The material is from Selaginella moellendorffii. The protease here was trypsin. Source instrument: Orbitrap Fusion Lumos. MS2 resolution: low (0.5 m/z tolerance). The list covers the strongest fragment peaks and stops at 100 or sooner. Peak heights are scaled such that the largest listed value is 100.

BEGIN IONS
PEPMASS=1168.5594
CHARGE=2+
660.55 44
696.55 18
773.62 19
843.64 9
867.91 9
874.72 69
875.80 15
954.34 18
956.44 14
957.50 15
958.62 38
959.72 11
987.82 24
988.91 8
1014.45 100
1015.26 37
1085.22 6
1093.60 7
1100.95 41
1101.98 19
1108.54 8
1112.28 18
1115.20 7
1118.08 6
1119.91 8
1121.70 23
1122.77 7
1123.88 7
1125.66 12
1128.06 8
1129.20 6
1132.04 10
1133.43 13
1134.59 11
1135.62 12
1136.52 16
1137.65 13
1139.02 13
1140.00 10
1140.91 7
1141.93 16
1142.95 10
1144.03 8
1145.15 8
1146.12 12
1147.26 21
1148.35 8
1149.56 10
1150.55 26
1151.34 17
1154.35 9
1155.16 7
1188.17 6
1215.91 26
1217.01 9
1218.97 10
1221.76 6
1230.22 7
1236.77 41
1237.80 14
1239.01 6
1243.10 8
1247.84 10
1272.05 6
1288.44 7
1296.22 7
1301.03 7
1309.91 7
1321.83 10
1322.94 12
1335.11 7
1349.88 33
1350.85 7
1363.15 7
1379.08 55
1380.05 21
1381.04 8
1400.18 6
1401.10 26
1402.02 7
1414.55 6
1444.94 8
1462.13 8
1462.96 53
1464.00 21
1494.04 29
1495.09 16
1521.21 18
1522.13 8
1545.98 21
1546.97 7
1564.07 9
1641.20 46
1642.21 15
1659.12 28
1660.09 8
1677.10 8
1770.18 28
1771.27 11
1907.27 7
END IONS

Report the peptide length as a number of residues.
23 residues long.

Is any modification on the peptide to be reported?
Yes, the following: acetylation on the N-terminus.

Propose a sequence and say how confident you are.
1. [Acetyl]-AASASHEFDYDLITIGAGSGGVR [high, 99%]

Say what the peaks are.
660.55 [y8]; 696.55 [b7]; 773.62 [y9]; 843.64 [b8]; 874.72 [y10]; 875.80 [y10 13C]; 954.34 [y18++]; 958.62 [b9]; 959.72 [b9 13C]; 987.82 [y11]; 988.91 [y11 13C]; 1100.95 [y12]; 1101.98 [y12 13C]; 1112.28 [y22++]; 1121.70 [b10]; 1122.77 [b10 13C]; 1215.91 [y13]; 1217.01 [y13 13C]; 1236.77 [b11]; 1237.80 [b11 13C]; 1321.83 [a12]; 1349.88 [b12]; 1350.85 [b12 13C]; 1379.08 [y14]; 1380.05 [y14 13C]; 1444.94 [b13-H2O]; 1462.96 [b13]; 1464.00 [b13 13C]; 1494.04 [y15]; 1495.09 [y15 13C]; 1545.98 [b14-H2O]; 1564.07 [b14]; 1641.20 [y16]; 1642.21 [y16 13C]; 1659.12 [b15-H2O]; 1660.09 [b15-H2O 13C]; 1677.10 [b15]; 1770.18 [y17]; 1771.27 [y17 13C]; 1907.27 [y18]

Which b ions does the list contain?
b7, b8, b9, b10, b11, b12, b13, b14 and b15.

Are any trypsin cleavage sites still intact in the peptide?
The peptide contains none.

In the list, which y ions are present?
y8, y9, y10, y11, y12, y13, y14, y15, y16, y17, y18 and y22.

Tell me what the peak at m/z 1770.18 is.
m/z: 1770.18 | Ion: y17 | Description: the last 17 residues (EFDYDLITIGAGSGGVR), charge 1+